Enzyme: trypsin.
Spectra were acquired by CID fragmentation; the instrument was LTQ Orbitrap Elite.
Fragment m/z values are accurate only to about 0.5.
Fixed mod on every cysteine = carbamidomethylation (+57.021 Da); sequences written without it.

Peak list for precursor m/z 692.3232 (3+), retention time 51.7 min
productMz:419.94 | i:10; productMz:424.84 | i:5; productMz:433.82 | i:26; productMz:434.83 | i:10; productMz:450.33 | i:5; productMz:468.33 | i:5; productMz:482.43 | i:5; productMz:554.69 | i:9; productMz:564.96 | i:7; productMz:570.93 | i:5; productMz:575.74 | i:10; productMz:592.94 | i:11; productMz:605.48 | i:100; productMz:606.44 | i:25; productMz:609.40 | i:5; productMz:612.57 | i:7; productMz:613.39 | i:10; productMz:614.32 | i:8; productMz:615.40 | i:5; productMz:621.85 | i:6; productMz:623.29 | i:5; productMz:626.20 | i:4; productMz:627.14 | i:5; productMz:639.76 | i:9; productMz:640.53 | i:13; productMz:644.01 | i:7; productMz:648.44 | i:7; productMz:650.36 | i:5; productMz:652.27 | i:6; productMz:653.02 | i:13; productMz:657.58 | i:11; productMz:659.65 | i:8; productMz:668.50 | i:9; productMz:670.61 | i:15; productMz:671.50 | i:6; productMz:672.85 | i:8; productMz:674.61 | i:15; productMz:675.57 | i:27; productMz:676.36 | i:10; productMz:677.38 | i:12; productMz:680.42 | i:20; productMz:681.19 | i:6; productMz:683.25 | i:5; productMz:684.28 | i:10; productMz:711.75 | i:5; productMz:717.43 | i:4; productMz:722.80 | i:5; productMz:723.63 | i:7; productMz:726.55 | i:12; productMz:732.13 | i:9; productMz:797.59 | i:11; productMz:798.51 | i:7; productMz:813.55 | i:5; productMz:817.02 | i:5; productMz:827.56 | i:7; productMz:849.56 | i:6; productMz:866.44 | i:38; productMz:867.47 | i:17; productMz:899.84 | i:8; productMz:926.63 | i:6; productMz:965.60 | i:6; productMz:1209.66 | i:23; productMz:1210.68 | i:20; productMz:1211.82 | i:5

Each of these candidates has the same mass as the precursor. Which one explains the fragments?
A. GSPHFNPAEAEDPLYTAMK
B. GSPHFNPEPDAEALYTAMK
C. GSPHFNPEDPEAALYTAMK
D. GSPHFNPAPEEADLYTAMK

B. b and y ions matched to peaks: 10 for A, 18 for B, 16 for C and 9 for D.

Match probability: 0.99
Peak labels: 450.33 (y4) | 613.39 (y5) | 726.55 (y6) | 797.59 (y7) | 926.63 (y8) | 1209.66 (y11) | 605.48 (y11^2) | 640.53 (b6) | 866.44 (b8) | 433.82 (b8^2) | 482.43 (b9^2) | 575.74 (b11^2) | 639.76 (b12^2) | 675.57 (b13^2) | 732.13 (b14^2) | 813.55 (b15^2) | 798.51 (y7 iso1) | 867.47 (b8 iso1) | 1210.68 (y11 iso1)